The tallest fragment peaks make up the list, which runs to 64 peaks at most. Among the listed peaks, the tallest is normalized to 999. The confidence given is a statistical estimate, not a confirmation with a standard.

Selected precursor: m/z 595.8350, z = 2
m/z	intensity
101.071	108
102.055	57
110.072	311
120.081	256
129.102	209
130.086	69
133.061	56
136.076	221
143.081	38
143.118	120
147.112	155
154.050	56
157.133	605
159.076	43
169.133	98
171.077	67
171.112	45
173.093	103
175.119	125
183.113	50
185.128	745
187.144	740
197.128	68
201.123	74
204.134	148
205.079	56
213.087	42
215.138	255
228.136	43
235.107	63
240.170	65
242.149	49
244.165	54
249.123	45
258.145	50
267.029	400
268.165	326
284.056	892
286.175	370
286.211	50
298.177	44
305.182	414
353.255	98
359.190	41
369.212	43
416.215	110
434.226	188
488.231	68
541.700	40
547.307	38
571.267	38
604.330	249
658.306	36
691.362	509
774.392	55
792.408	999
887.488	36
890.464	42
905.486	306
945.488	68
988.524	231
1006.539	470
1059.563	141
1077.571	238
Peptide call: IATLTSGLETGK
Posterior probability: 0.99
Could also be: none found
Theoretical neutral mass: 1189.6554 Da
Backbone bonds with an ion: 11 of 11
Precursor neutral mass: 1189.655 Da
Residues the ladder does not order: none
Assigned peaks: Imm-E = 102.055; y1-H2O+ = 129.102; y1-NH3+ = 130.086; internal GL-CO = 143.118; y1+ = 147.112; a2+ = 157.133; internal TG = 159.076; internal GL = 171.112; internal AT = 173.093; b2+ = 185.128; internal TL-CO = 187.144; internal TL-H2O = 197.128; y2+ = 204.134; internal TL = 215.138; internal SGL = 258.145; b3-H2O+ = 268.165; b3+ = 286.175; y3+ = 305.182; internal LTSG = 359.190; y4-H2O+ = 416.215; y4+ = 434.226; y5+ = 547.307; y6+ = 604.330; y7+ = 691.362; y8-H2O+ = 774.392; y8+ = 792.408; y9-H2O+ = 887.488; y9+ = 905.486; y10-H2O+ = 988.524; y10+ = 1006.539; y11-H2O+ = 1059.563; y11+ = 1077.571

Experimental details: Sample from Danio rerio. Sample details: material: larval heads. Digestion was done with trypsin. Spectra were acquired on Q Exactive. Note that fragments of known charge are reported as if singly charged.